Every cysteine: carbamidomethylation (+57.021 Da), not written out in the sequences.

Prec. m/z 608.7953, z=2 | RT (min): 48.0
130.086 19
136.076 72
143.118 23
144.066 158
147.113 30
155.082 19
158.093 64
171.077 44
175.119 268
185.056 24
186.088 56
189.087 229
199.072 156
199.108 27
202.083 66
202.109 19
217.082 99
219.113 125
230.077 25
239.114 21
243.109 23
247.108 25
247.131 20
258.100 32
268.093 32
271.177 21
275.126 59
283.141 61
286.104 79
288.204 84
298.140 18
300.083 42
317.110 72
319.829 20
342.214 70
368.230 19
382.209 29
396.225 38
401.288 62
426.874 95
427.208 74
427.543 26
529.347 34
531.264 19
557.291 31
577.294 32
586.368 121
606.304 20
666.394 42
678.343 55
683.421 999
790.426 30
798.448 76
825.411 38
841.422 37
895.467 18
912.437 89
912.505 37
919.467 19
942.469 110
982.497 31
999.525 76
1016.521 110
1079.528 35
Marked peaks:
175.12,y1+
288.20,y2+
401.29,y3+
529.35,y4+
586.37,y5+
683.42,y6+
342.21,y6++
798.45,y7+
999.53,y9+
217.08,b2+
158.09,y1-NH3+
271.18,y2-NH3+
666.39,y6-NH3+
895.47,y8-NH3+
982.50,y9-NH3+
199.07,b2-H2O+
286.10,b3-H2O+
189.09,a2+
155.08,int(PG)
186.09,int(GQ)
202.08,int(SN)
230.08,int(ND)
283.14,int(PGQ)
317.11,int(SND)
396.23,int(PGQL)
Suggested sequence: DTSNDPGQLLR at M+1 (possible); or DTSN[+0.9840]DPGQLLR (unlikely)
The extra dalton could be deamidation or an isotope peak.
Protein match: Ubiquitin thioesterase otulin (OTULIN, Q96BN8)
Species: Homo sapiens
Neutral mass: 1215.576 Da (M+1 peak)

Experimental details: organism=Homo sapiens. Sample details: clinical group: histologically normal; time: fetal; material: ovary; extract: SDS-PAGE gel protein fractionation; method: gel fractionation, LTQ Orbitrap Velos; fraction: 16. Digestion protease: trypsin. The spectra were recorded with HCD fragmentation.